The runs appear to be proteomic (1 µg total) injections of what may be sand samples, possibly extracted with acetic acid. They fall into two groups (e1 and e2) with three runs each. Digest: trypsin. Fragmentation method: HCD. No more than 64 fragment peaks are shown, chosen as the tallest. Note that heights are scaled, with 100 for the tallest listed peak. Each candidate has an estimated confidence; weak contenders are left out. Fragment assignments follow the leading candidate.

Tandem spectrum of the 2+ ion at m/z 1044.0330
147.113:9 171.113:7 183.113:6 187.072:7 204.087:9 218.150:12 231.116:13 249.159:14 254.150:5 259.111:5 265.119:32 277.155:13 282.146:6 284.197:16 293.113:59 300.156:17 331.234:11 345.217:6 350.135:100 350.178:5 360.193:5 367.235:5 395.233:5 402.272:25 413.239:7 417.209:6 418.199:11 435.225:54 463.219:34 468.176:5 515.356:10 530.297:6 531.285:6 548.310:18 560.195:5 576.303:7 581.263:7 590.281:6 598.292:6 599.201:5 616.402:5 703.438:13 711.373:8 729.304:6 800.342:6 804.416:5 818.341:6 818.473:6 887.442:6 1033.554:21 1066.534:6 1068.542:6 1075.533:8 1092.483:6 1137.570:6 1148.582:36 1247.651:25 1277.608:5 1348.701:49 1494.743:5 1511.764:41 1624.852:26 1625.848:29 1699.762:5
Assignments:
- 147.113: y1
- 171.113: GI internal
- 187.072: EG internal
- 218.150: y2
- 249.159: LY-CO internal
- 265.119: a2
- 277.155: LY internal
- 282.146: EGI-H2O internal
- 284.197: GIL internal
- 293.113: b2
- 300.156: EGI internal
- 331.234: y3
- 350.135: b3
- 402.272: y4
- 413.239: EGIL internal
- 435.225: a4
- 463.219: b4
- 515.356: y5
- 548.310: a5
- 576.303: b5
- 616.402: y6
- 703.438: y7
- 804.416: y15-NH3++
- 1033.554: y10
- 1148.582: y11
- 1247.651: y12
- 1348.701: y13
- 1494.743: y14-NH3
- 1511.764: y14
- 1624.852: y15
- 1625.848: y15 iso1
Candidate peptides:
1. YEGILYTVDTNDSTIALAK (firm, 99%)
PTMs: none
Monoisotopic mass: 2086.0470 Da
Share of listed intensity explained: 78%
Measured neutral mass: 2086.051 Da